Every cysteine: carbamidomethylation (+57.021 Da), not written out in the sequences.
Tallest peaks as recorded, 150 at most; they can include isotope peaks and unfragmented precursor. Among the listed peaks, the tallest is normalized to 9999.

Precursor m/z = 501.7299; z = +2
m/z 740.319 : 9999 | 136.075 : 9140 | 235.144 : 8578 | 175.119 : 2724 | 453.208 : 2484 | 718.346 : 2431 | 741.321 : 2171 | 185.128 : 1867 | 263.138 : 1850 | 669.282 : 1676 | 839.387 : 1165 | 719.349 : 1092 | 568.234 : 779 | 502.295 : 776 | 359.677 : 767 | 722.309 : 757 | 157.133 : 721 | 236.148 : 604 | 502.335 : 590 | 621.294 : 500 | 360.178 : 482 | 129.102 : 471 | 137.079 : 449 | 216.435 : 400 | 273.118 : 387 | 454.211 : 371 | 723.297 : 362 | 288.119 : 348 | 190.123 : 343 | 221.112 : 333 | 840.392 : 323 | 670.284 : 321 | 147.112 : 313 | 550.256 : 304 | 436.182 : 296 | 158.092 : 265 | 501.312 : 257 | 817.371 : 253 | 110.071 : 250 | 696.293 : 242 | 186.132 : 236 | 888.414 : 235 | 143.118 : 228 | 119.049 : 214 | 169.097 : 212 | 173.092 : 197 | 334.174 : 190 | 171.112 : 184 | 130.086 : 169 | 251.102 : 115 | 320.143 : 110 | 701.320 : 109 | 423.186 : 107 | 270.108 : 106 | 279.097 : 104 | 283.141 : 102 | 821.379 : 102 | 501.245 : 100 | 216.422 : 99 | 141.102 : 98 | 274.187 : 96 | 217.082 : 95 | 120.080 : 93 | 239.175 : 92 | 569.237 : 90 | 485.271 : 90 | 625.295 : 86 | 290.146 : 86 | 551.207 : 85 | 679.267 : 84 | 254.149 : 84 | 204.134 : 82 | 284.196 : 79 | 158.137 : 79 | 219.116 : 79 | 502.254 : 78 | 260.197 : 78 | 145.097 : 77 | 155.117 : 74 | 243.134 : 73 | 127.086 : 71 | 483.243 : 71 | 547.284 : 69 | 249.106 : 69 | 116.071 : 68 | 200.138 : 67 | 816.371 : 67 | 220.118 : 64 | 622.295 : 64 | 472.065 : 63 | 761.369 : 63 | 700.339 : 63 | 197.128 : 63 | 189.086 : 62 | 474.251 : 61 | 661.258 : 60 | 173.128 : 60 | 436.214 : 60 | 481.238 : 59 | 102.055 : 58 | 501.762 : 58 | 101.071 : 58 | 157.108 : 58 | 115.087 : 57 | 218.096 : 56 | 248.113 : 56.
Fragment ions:
740.319  y6+
136.075  Imm-Y
235.144  a2+
175.119  y1+
453.208  y3+
741.321  y6+ isotope
263.138  b2+
669.282  y5+
839.387  y7+
568.234  y4+
722.309  y6-H2O+
236.148  a2+ isotope
137.079  Imm-Y isotope
273.118  y2-NH3+
454.211  y3+ isotope
723.297  y6-NH3+
288.119  internal ATD
840.392  y7+ isotope
670.284  y5+ isotope
436.182  y3-NH3+
158.092  y1-NH3+
143.118  internal VA-CO
173.092  internal AT
334.174  b3+
171.112  internal VA
251.102  internal DY-CO
270.108  internal ATD-H2O
279.097  internal DY
821.379  y7-H2O+
217.082  internal TD
569.237  y4+ isotope
290.146  y2+
551.207  y4-NH3+
145.097  internal AT-CO
189.086  internal TD-CO
157.108  y1-H2O+
Possible peptides:
#1 YVATDYDR	0.99
Modifications: none
Chemical formula: C44H63N11O16
Precursor error: -0.2 ppm
Explained intensity: 73%
Measured neutral mass: 1001.445 Da
Order taken from the database: none

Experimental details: Proteins extracted in Laemmli buffer with DTT, sonication, 95 °C, then urea; SDS-PAGE in-gel tryptic digest; label-free nanoLC-MS/MS on C18 with Q Exactive HF, data-dependent top-20 HCD; X!Tandem search against metagenomes. The sample: organism: microbial mat metagenome (Epsilon- and Gammaproteobacteria); material: filamentous microbial biofilm; setting: shallow-water marine gas vent, about 3 m depth; extract: total protein, Laemmli buffer and urea, in-gel trypsin digest; method: label-free nanoLC-MS/MS, C18, Q Exactive HF, data-dependent acquisition. The proteins were cleaved with trypsin.